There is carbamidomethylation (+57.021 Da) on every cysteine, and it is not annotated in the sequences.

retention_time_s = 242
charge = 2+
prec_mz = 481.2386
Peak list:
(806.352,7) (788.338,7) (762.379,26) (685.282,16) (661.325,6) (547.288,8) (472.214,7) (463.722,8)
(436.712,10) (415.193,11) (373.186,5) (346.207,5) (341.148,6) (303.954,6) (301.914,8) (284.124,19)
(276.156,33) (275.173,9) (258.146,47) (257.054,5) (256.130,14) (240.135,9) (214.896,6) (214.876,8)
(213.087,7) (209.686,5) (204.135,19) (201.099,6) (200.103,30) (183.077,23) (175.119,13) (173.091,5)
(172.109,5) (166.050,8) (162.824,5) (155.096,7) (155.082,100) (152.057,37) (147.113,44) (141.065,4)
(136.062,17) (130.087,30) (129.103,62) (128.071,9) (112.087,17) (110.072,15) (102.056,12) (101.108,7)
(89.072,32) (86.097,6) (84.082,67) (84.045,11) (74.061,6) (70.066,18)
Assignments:
147.113,y1
204.135,y2
275.173,y3
346.207,y4
547.288,y6
661.325,y7
762.379,y8
200.103,b2
415.193,b4
129.103,y1-H2O
130.087,y1-NH3
258.146,y3-NH3
436.712,y9-H2O 2+
183.077,b2-NH3
284.124,b3-NH3
172.109,a2
74.061,T immonium
84.045,Q-NH3 immonium
84.082,K-NH3 immonium
101.108,K immonium
Candidates, best first:
1) AQTNSNAAGK	0.99
Share of listed intensity explained: 49%; Protein: SERPINE1 mRNA-binding protein 1 (SERBP1, Q8NC51); Protein's organism: Homo sapiens; Cleavage: one end was not made by the enzyme

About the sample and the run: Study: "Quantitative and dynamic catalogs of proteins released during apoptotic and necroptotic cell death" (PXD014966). Sample species: Homo sapiens. Cleavage enzyme: trypsin. The experiment used HCD for fragmentation.